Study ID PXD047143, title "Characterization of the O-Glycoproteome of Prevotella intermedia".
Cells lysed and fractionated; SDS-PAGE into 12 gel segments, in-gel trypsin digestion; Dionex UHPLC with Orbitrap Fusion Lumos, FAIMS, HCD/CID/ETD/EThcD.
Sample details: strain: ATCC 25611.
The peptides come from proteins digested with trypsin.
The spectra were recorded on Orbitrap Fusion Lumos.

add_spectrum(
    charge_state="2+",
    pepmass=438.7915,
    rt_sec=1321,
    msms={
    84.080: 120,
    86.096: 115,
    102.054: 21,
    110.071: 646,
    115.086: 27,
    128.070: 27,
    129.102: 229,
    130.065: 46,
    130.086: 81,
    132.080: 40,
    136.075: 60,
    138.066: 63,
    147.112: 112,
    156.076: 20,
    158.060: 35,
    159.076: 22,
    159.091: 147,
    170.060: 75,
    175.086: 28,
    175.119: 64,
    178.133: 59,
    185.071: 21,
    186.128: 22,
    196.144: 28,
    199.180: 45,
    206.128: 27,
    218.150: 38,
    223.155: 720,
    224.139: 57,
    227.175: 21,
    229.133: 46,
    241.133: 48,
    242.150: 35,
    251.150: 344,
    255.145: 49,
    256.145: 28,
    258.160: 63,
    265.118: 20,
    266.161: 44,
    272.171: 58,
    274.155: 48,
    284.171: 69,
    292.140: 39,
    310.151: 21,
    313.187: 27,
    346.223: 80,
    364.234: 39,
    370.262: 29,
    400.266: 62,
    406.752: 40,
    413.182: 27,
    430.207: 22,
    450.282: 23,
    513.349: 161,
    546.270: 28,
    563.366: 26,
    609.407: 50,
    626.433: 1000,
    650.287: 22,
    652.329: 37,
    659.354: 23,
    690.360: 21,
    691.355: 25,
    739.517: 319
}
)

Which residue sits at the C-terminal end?
Arginine (R)

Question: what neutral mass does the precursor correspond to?
Result 875.568 Da; calc: (m/z − 1.00728) × 2.

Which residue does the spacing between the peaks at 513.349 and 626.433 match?
The interval measures 113.084 and matches leucine or isoleucine (L/I), residue mass 113.084.

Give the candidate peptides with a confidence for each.
HILLKPR
Conf.: firm

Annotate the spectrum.
84.080 [immonium K-NH3]; 86.096 [immonium L/I]; 110.071 [immonium H]; 175.119 [y1]; 199.180 [IL-CO internal]; 223.155 [a2]; 227.175 [IL internal]; 251.150 [b2]; 255.145 [y2-NH3]; 272.171 [y2]; 346.223 [b3-H2O]; 364.234 [b3]; 370.262 [y6 2+]; 400.266 [y3]; 513.349 [y4]; 609.407 [y5-NH3]; 626.433 [y5]; 739.517 [y6]

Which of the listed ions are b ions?
b2 and b3.